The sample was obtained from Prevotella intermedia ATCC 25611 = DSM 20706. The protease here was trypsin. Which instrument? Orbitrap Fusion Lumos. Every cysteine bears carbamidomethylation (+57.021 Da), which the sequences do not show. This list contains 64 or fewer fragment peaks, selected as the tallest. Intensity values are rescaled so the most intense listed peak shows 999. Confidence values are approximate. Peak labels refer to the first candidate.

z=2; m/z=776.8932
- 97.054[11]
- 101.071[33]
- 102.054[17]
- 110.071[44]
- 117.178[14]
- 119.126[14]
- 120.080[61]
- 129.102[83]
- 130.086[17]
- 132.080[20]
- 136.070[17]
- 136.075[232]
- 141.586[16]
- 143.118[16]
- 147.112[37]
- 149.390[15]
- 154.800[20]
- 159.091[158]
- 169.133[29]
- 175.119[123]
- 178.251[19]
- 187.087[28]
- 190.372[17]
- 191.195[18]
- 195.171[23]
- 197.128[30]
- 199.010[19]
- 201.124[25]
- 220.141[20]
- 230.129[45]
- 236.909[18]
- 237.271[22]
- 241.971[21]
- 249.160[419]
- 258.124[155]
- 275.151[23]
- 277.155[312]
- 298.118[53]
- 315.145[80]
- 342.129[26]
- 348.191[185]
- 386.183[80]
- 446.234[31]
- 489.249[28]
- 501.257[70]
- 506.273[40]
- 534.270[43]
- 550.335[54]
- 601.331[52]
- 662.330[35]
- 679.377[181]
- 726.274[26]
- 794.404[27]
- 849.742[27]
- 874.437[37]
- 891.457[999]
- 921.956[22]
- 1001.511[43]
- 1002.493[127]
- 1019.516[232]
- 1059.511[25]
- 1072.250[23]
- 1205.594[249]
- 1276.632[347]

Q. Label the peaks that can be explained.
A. [(101.071, "imm(Q)"), (102.054, "imm(E)"), (136.075, "imm(Y)"), (159.091, "imm(W)"), (175.119, "y1"), (230.129, "internal AW-28"), (249.160, "a2"), (258.124, "internal AW"), (277.155, "b2"), (315.145, "internal WQ"), (342.129, "internal PDE"), (348.191, "b3"), (386.183, "internal AWQ"), (446.234, "y7^2"), (501.257, "y8-18^2"), (506.273, "a4"), (534.270, "b4"), (550.335, "y4"), (662.330, "b5"), (679.377, "y5"), (794.404, "y6"), (874.437, "y7-17"), (891.457, "y7"), (1001.511, "y8-18"), (1002.493, "y8-17"), (1019.516, "y8"), (1205.594, "y9"), (1276.632, "y10")]

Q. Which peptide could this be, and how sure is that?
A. YIAWQPDEYLVR [high]

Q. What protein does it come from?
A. Phosphatidylglycerol--prolipoprotein diacylglyceryl transferase (lgt, A0A1P8JIK7), residues 7 to 18.

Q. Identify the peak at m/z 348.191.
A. The signal at m/z 348.191 is annotated b3: the first 3 residues (YIA), charge 1+.